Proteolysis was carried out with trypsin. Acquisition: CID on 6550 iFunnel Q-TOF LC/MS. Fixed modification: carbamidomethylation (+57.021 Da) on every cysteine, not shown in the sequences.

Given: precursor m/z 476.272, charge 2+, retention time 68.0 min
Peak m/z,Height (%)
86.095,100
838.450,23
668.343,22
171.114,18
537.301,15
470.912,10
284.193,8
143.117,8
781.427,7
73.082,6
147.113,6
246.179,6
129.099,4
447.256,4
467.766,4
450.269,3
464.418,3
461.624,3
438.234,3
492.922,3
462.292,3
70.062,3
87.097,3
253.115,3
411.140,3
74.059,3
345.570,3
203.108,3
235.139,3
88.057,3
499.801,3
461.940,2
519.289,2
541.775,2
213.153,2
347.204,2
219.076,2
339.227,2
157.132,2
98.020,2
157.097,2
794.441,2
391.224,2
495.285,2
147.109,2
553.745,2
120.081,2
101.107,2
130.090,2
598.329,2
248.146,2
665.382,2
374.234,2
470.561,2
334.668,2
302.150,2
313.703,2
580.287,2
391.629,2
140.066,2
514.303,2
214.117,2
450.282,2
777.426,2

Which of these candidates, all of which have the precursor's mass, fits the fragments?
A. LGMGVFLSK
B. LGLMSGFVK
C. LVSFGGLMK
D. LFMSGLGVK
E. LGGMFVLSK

(B)

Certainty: 0.99
Peaks accounted for: {"147.11": "y1", "246.18": "y2", "450.27": "y4", "537.30": "y5", "668.34": "y6", "781.43": "y7", "391.22": "y7²⁺", "838.45": "y8", "171.11": "b2", "284.19": "b3", "519.29": "y5-H2O", "143.12": "a2", "467.77": "prec-NH3²⁺", "86.10": "immonium L/I", "101.11": "immonium K", "120.08": "immonium F", "87.10": "immonium L/I isotope"}